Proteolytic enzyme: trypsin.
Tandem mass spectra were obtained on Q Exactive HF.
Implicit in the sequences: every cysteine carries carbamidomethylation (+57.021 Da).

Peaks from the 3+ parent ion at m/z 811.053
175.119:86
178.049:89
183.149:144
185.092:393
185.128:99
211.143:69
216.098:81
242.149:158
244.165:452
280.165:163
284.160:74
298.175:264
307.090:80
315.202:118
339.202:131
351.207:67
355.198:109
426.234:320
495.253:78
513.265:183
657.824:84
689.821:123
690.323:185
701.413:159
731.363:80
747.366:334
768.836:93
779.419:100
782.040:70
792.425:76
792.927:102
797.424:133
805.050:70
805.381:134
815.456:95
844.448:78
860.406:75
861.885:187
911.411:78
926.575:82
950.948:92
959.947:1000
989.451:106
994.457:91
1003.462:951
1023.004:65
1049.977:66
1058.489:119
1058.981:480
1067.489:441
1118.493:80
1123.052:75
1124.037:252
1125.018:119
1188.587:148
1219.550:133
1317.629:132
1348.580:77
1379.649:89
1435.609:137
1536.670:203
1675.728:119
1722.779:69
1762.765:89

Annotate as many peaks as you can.
y2 (244.17), y6 (731.36), y7 (860.41), y8 (989.45), y9 (1118.49), y10 (1219.55), y11 (1348.58), y12 (1435.61), y13 (1536.67), y13²⁺ (768.84), y15 (1722.78), y15²⁺ (861.89), y16²⁺ (911.41), y17²⁺ (959.95), y18²⁺ (1003.46), y19²⁺ (1067.49), y20²⁺ (1124.04), y21³⁺ (782.04), b2 (185.09), b3 (298.18), b4 (426.23), b5 (513.27), y3-H2O (355.20), y17-H2O²⁺ (950.95), y18-H2O²⁺ (994.46), y19-H2O²⁺ (1058.49), y19-NH3²⁺ (1058.98), b3-H2O (280.17), b5-H2O (495.25), precursor-H2O³⁺ (805.05), precursor-NH3³⁺ (805.38), int. PI-CO (183.15), int. PI (211.14), int. QS (216.10), int. IQ (242.15), int. SPV (284.16), int. PIQ (339.20)

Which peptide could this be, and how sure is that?
SPIQSPVSVTSETEEESRDEPK
ID confidence: 0.99